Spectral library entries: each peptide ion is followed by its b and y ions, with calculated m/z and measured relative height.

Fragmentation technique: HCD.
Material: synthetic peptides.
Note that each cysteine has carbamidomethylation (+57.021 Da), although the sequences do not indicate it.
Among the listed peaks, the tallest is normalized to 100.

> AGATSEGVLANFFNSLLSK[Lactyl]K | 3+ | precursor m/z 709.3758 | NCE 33
1118.548   32% b12
1008.572   74% y8
861.504   68% y7
747.461   26% y6
660.429   26% y5
547.345   68% y4
434.261   100% y3
347.229   39% y2
147.113   40% y1

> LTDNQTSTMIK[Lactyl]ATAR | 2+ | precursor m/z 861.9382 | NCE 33
1508.737   15% y13
1393.710   10% y12
1376.673   4% b12
1279.667   25% y11
1151.609   100% y10
1050.561   100% y9
963.529   45% y8
862.482   75% y7
731.441   32% y6
673.315   4% b6
618.357   40% y5
572.267   10% b5
444.209   14% b4
418.241   31% y4
347.204   19% y3
330.166   6% b3
246.156   9% y2
215.139   17% b2
175.119   25% y1

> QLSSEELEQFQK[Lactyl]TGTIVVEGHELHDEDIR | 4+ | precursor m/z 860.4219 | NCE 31
1632.781   4% b28++
1448.676   4% y12
1396.691   1% b24++
1349.608   2% y11
1262.127   5% y21++
1220.565   10% y10
1198.098   3% y20++
1191.553   3% b10
1163.544   5% y9
1124.564   16% y19++
1060.535   32% y18++
1044.484   15% b9
1026.485   18% y8
965.477   2% y24+++
960.477   47% y17++
946.468   2% b16++
922.463   2% y23+++
916.426   21% b8
909.953   23% y16++
897.442   10% y7
889.926   4% b15++
881.442   13% y15++
830.918   18% y14++
787.383   25% b7
784.358   14% y6
774.376   11% y13++
760.367   14% b12++
750.045   9% y19+++
724.842   11% y12++
707.359   6% y18+++
675.308   1% y11++
674.299   16% b6
647.299   2% y5
610.786   4% y10++
545.257   11% b5
532.273   4% y4
416.214   4% b4
403.230   5% y3
329.182   7% b3
288.203   100% y2
242.150   17% b2
202.119   2% y3++
175.119   46% y1

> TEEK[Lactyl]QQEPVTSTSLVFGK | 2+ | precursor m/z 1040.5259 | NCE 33
1720.912   2% y15
1520.796   6% y14
1392.737   15% y13
1264.678   28% y12
1141.537   2% b9
1135.636   100% y11
1038.583   5% y10
945.416   12% b7
939.515   29% y9
838.467   17% y8
816.373   9% b6
751.435   11% y7
688.315   13% b5
650.387   14% y6
568.322   3% y11++
563.355   10% y5
560.256   29% b4
470.261   4% y9++
450.271   31% y4
360.140   14% b3
351.203   62% y3
231.098   25% b2
204.134   28% y2
147.113   10% y1

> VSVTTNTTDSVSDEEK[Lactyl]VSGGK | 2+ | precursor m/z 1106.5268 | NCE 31
1825.830   2% y17
1724.782   2% y16
1610.739   6% y15
1509.692   8% y14
1408.644   4% y13
1293.617   5% y12
1206.585   8% y11
1192.569   1% b12
1107.516   100% y10
1033.474   1% b20++
1020.484   3% y9
963.942   4% y18++
919.437   1% b9
913.419   1% y17++
905.457   6% y8
883.402   1% b16++
776.415   2% y7
703.362   1% b7
647.372   7% y6
602.314   3% b6
447.256   9% y5
387.224   5% b4
348.188   29% y4
286.176   1% b3
261.156   5% y3
204.134   3% y2
187.108   6% b2
147.113   1% y1

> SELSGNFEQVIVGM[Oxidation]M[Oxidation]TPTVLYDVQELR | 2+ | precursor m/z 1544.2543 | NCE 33
1997.008   13% y17
1784.856   24% y15
1580.799   15% y13
1433.763   15% y12
1332.716   100% y11
1134.615   10% y9
1091.500   29% b10
1035.547   81% y8
992.432   15% b9
922.463   62% y7
864.373   16% b8
759.400   41% y6
735.331   26% b7
644.373   77% y5
545.304   27% y4
417.246   13% y3
330.166   17% b3
288.203   36% y2
217.082   18% b2
175.119   29% y1

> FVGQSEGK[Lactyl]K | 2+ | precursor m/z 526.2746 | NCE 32
904.473   9% y8
805.405   100% y7
748.384   3% y6
620.325   22% y5
533.293   4% y4
519.256   1% b5
432.224   1% b4
404.250   13% y3
374.695   1% y6++
347.229   4% y2
304.166   5% b3
247.144   23% b2
147.113   9% y1

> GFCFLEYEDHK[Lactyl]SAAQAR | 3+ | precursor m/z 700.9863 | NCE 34
1589.755   4% y13
1476.671   18% y12
1347.629   31% y11
1184.565   33% y10
1055.523   48% y9
940.496   48% y8
868.916   57% y14++
803.437   74% y7
795.381   93% y13++
738.839   65% y12++
674.318   73% y11++
603.321   100% y6
592.786   18% y10++
528.265   20% y9++
516.289   25% y5
470.752   31% y8++
445.252   19% y4
402.222   3% y7++
374.215   10% y3
365.128   42% b3
246.156   14% y2
205.097   26% b2
175.119   31% y1

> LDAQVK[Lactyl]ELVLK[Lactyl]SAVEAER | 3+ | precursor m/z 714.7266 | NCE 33
1415.774   1% y12
1286.731   2% y11
1181.678   6% b10
1173.647   9% y10
1074.579   37% y9
1068.594   16% b9
969.525   19% b8
961.495   45% y8
856.441   23% b7
770.435   1% b13++
761.379   100% y7
727.398   6% b6
674.347   32% y6
603.310   33% y5
537.793   4% y9++
527.282   11% b5
504.241   22% y4
485.266   1% b8++
481.251   5% y8++
428.724   2% b7++
428.214   7% b4
375.199   15% y3
364.203   2% b6++
304.162   4% y2
302.158   1% y5++
300.155   5% b3
229.118   9% b2
175.119   14% y1

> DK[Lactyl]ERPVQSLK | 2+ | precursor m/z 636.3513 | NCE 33
1125.590   81% b9
1012.506   100% b8
956.552   14% y8
925.474   62% b7
827.510   9% y7
797.415   45% b6
698.347   3% b5
671.409   18% y6
601.294   28% b4
578.838   57% y9++
506.757   34% b8++
475.287   12% y4
463.241   30% b7++
445.193   8% b3
414.259   4% y7++
399.211   4% b6++
349.677   2% b5++
347.229   32% y3
316.150   23% b2
260.197   32% y2
147.113   80% y1

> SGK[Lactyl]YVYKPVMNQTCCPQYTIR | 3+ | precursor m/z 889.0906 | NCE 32
1440.636   1% y11
1225.629   3% b10
1189.534   3% b19++
1094.588   14% b9
995.520   4% b8
948.450   4% y15++
884.402   6% y14++
786.342   2% y12++
777.425   74% y6
770.372   8% b6
680.373   4% y5
613.318   7% b10++
607.309   25% b5
552.314   14% y4
508.240   23% b4
498.263   4% b8++
389.251   7% y3
345.177   100% b3
288.203   12% y2
175.119   49% y1
173.092   5% b3++
145.061   3% b2

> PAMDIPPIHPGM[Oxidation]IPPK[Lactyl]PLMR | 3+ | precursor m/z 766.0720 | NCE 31
1671.907   10% y14
1324.712   11% y11
1273.607   10% b12
1126.571   3% b11
1100.078   1% y19++
1023.602   2% y8
999.039   11% y17++
941.526   6% y16++
910.518   27% y7
884.984   33% y15++
836.457   1% y14++
835.438   24% b8
813.465   8% y6
625.301   1% b6
528.249   31% b5
455.763   7% y7++
415.165   74% b4
407.236   8% y6++
306.159   75% y2
300.138   19% b3
175.119   100% y1
169.097   90% b2

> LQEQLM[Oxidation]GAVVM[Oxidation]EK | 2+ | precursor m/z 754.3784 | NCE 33
1266.607   31% y11
1137.564   16% y10
1009.506   26% y9
986.498   4% b9
896.422   46% y8
749.386   57% y7
692.365   12% y6
621.328   27% y5
612.335   8% b5
522.259   47% y4
505.256   5% y9++
499.251   13% b4
448.714   4% y8++
423.191   54% y3
375.197   2% y7++
371.193   42% b3
276.155   10% y2
242.150   100% b2
147.113   19% y1